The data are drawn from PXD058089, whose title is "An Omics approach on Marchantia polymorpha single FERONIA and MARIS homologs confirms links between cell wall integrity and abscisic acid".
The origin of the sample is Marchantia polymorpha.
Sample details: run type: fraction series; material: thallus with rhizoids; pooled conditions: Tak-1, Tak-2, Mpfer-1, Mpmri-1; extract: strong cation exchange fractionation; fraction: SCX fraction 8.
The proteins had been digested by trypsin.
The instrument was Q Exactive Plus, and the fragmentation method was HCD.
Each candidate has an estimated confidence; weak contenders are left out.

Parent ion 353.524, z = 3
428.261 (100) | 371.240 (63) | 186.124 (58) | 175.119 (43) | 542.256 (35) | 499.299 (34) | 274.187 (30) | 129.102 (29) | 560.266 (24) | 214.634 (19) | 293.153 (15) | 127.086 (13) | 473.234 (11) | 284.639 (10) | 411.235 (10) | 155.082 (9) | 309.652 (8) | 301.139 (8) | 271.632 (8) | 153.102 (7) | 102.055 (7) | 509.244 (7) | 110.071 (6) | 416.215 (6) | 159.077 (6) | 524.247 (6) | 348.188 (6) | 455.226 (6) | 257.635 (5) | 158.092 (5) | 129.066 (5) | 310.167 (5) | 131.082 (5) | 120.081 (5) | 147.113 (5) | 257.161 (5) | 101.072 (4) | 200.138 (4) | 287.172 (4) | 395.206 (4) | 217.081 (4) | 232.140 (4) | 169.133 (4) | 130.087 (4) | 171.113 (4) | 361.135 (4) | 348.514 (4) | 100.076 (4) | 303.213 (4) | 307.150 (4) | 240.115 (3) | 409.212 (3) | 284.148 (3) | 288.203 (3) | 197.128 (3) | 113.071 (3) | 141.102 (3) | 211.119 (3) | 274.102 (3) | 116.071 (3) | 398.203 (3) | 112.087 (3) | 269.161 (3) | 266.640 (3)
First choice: KASEGSAGPVR, probability 99%
Elemental formula: C43H75N15O16
Bond coverage: 9 of 10
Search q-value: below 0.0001
Precursor neutral mass: 1057.550 Da
Identified fragments: 175.12 (y(1)); 274.19 (y(2)); 371.24 (y(3)); 186.12 (y(3)(2+)); 428.26 (y(4)); 214.63 (y(4)(2+)); 499.30 (y(5)); 200.14 (b(2)); 287.17 (b(3)); 416.22 (b(4)); 473.23 (b(5)); 560.27 (b(6)); 158.09 (y(1)-NH3); 257.16 (y(2)-NH3); 411.24 (y(4)-NH3); 269.16 (b(3)-H2O); 398.20 (b(4)-H2O); 455.23 (b(5)-H2O); 542.26 (b(6)-H2O); 271.63 (b(6)-H2O(2+)); 307.15 (b(7)-H2O(2+)); 101.07 (internal-AG-CO); 127.09 (internal-GP-CO); 129.07 (internal-AG); 131.08 (internal-AS-CO); 155.08 (internal-GP); 159.08 (internal-AS); 169.13 (internal-PV-CO); 197.13 (internal-PV); 217.08 (internal-SE); 274.10 (internal-SEG); 361.14 (internal-SEGS); 102.06 (imm E); 112.09 (imm R-NH3)